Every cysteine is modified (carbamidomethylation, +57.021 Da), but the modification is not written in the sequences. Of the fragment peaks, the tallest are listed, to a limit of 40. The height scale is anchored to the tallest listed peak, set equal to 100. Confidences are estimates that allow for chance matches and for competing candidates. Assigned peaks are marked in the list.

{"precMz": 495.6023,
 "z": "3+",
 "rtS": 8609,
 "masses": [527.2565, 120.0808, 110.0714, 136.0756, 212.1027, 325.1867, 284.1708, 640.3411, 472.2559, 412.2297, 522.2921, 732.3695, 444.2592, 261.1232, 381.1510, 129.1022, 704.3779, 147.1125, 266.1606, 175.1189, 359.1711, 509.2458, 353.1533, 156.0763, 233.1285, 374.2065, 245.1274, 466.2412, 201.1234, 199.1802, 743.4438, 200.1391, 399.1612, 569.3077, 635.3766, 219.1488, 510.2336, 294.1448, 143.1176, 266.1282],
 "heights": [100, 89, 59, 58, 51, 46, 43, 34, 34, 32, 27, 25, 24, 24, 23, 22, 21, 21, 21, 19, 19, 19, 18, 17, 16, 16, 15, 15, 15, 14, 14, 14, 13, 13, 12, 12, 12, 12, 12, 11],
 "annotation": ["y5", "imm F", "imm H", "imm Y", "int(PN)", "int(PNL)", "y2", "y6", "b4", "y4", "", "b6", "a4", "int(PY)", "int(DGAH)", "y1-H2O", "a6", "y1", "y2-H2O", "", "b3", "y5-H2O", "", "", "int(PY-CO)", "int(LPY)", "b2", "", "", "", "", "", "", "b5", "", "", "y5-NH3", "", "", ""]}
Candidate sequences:
* FPNLPYLIDGAHK | very high
Chemical formula: C71H105N17O18; Monoisotopic mass: 1483.7823 Da; Bonds covered: 10 of 12; Precursor neutral mass: 1483.785 Da

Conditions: The sample originates from Homo sapiens. Conditions of this sample: material: breast tumour tissue (FFPE) spiked with super-SILAC mix. Acquired with HCD fragmentation.